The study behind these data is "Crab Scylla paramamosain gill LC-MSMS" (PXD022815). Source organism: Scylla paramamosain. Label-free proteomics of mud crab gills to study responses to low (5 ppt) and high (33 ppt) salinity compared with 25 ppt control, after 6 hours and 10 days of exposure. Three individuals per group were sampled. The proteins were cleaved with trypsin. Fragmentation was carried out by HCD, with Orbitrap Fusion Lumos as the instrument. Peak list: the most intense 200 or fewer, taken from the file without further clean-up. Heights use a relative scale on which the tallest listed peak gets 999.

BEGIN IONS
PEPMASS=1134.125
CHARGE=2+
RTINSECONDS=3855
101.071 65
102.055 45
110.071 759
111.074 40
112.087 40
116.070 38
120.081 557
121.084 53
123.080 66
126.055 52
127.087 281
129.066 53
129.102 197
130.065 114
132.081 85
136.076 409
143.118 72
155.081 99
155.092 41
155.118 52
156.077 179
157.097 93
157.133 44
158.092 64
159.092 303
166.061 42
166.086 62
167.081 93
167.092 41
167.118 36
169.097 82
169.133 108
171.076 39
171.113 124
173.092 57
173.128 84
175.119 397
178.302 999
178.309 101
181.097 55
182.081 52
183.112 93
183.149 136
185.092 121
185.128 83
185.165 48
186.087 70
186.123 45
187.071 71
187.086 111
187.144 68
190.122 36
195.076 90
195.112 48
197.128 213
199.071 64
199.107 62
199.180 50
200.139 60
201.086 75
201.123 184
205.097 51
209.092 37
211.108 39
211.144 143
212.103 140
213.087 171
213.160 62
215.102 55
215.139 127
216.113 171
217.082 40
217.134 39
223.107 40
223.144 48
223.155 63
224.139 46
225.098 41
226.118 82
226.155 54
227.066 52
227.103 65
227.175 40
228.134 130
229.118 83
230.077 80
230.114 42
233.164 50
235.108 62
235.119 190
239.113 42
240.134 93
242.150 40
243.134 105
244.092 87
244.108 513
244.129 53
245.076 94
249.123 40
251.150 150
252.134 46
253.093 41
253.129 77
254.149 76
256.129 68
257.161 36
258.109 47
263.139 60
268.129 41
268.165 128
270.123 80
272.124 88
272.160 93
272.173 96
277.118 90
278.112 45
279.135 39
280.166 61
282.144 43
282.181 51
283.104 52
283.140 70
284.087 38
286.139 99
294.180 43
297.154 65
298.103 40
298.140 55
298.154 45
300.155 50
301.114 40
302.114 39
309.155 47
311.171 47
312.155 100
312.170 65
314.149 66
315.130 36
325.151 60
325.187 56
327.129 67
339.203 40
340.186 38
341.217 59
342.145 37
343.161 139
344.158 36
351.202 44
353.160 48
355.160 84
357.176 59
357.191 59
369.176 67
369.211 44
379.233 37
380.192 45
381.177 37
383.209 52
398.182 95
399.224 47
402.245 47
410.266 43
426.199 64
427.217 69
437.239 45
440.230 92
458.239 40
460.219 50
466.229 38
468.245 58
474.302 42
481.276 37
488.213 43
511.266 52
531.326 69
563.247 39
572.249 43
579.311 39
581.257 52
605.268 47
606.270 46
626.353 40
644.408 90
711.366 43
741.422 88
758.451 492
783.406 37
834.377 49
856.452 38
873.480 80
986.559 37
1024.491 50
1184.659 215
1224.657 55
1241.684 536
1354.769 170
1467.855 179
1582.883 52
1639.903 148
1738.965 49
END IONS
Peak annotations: 175.119: y1 +R, 474.302: y4 +SLV, 531.326: y5 +G, 644.408: y6 +L, 758.451: y7 +N, 873.480: y8 +D, 986.559: y9 +L, 1184.659: y11 +PT, 1241.684: y12 +G, 1354.769: y13 +L, 1467.855: y14 +L, 1582.883: y15 +D, 1639.903: y16 +G, 1738.965: y17 +V, 244.108: b2 +GW, 357.191: b3 +I, 458.239: b4 +T, 158.092: y1-NH3, 257.161: y2-NH3, 741.422: y7-NH3, 856.452: y8-NH3, 1224.657: y12-NH3, 440.230: b4-H2O, 511.266: b5-H2O, 216.113: a2, 228.134: int AVG, 254.149: int TAV-H2O, 256.129: int GPT, 268.165: int LGP, 272.124: int VGD, 272.160: int TAV, 286.139: int GDL, 343.161: int LDN, 369.211: int LGPT, 399.224: int GDLL, 427.217: int PTLD, 112.087: imm(R-NH3), 159.092: imm(W)
Proposed peptides: {"GWITAVGDLLGPTLDNLGSLVR": "99%"}
Mods: none; Species: Scylla paramamosain; Observed mass: 2266.235 Da; Order not shown by the fragments: G1-W2, P12-T13, S19-V21